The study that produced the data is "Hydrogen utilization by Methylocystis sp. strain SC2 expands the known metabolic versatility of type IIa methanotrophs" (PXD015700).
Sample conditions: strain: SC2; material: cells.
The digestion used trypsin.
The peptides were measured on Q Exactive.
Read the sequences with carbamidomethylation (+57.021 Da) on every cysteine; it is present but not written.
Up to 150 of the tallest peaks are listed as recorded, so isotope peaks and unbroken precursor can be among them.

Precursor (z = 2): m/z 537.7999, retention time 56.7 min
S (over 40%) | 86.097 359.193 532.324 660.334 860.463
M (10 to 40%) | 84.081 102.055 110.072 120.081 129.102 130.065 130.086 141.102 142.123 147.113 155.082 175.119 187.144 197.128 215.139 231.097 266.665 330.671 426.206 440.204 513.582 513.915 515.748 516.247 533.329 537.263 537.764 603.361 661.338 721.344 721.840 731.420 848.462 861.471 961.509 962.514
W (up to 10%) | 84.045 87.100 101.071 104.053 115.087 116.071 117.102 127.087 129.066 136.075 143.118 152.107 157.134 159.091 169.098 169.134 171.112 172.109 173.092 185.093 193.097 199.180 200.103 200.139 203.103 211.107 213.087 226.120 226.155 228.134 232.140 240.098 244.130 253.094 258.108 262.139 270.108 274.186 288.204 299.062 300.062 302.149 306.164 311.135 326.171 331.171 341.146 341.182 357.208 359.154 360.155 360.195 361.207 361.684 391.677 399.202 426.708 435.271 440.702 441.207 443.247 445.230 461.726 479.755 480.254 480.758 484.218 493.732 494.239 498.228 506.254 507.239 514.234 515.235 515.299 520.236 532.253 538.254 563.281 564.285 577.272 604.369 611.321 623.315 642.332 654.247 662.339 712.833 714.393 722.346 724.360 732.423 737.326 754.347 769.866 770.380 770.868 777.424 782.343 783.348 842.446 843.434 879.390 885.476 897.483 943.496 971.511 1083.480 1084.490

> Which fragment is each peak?
175.119: y(1)
288.204: y(2)
435.271: y(3)
532.324: y(4)
266.665: y(4)^2+
603.361: y(5)
731.420: y(6)
860.463: y(7)
961.509: y(8)
215.139: b(2)
515.299: y(4)-17
714.393: y(6)-17
842.446: y(7)-18
843.434: y(7)-17
943.496: y(8)-18
197.128: b(2)-18
326.171: b(3)-18
187.144: a(2)
141.102: internal-AP-28
169.098: internal-AP
172.109: internal-QA-28
200.103: internal-QA
203.103: internal-TE-28
213.087: internal-TE-18
231.097: internal-TE
240.098: internal-EQ-18
258.108: internal-EQ
341.146: internal-TEQ-18
359.154: internal-TEQ
84.045: immonium E-18
86.097: immonium L/I
101.071: immonium Q
102.055: immonium E
120.081: immonium F
87.100: immonium L/I iso1
360.155: internal-TEQ iso1
533.329: y(4) iso1
604.369: y(5) iso1
732.423: y(6) iso1
861.471: y(7) iso1
962.514: y(8) iso1

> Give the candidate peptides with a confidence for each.
ITEQAPFLR (99%)

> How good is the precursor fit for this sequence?
The error is -1.6 ppm, given a calculated m/z of 537.8007.

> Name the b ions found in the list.
b2.

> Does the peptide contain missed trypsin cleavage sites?
Count: 0.

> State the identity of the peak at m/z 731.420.
m/z 731.420 is identified as y(6), representing the last 6 residues (QAPFLR), charge 1+.